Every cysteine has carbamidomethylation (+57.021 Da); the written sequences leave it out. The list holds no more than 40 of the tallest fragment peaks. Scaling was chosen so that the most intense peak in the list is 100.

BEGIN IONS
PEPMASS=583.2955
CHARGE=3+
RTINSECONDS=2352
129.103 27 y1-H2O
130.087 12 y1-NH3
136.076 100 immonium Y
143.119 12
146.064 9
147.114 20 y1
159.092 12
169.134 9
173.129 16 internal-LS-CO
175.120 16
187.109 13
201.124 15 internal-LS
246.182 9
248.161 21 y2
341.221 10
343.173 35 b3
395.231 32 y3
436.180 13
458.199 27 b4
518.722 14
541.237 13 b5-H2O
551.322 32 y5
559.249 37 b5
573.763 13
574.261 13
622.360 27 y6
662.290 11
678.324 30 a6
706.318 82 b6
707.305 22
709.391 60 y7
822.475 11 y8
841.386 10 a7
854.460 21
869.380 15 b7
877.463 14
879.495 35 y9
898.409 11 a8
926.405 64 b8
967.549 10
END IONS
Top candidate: RAN[Deamidated]N[Deamidated]TFYGLSAGVFTK
Certainty: 0.98
Modified residues: deamidation on N3 and deamidation on N4; Chemical formula: C79H118N20O25; Mass error: +4.0 ppm; Neutral mass: 1746.865 Da; Stretches of unproven order: R1-N3, G12-V13

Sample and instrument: Species sampled: Homo sapiens. Conditions of this sample: material: lens fiber cells; extract: urea-insoluble fraction. The protease here was trypsin. For these measurements the instrument was Q Exactive and fragmentation was done by HCD.